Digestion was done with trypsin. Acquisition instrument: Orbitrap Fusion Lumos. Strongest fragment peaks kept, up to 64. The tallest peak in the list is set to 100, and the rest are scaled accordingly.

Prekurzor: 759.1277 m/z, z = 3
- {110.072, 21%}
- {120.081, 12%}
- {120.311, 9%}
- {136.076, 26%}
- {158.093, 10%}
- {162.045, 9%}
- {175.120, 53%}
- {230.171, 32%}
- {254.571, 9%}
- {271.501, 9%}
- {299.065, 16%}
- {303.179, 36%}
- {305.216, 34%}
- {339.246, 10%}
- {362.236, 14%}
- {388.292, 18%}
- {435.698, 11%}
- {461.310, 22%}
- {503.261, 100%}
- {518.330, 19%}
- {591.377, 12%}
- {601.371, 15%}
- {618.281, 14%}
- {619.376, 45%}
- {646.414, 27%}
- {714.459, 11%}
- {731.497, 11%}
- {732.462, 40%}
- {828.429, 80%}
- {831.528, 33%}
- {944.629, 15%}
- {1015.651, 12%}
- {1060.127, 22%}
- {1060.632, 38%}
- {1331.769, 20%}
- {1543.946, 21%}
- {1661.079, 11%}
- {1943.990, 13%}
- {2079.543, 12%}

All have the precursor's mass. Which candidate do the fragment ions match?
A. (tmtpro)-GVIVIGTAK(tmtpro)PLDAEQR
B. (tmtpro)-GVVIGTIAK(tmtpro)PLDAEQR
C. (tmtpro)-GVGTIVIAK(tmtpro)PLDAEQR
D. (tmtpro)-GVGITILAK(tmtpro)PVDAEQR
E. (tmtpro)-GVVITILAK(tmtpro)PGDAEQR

Chosen: C ((tmtpro)-GVGTIVIAK(tmtpro)PLDAEQR).

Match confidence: confident, 99%
Peak annotations:
  158.093 y1-NH3
  175.120 y1
  303.179 y2
  305.216 whole tag
  362.236 b1
  461.310 b2
  503.261 y4
  518.330 b3
  601.371 b4-H2O
  618.281 y5
  619.376 b4
  714.459 b5-H2O
  732.462 b5
  828.429 y7
  831.528 b6
  1015.651 b8
  1331.769 y9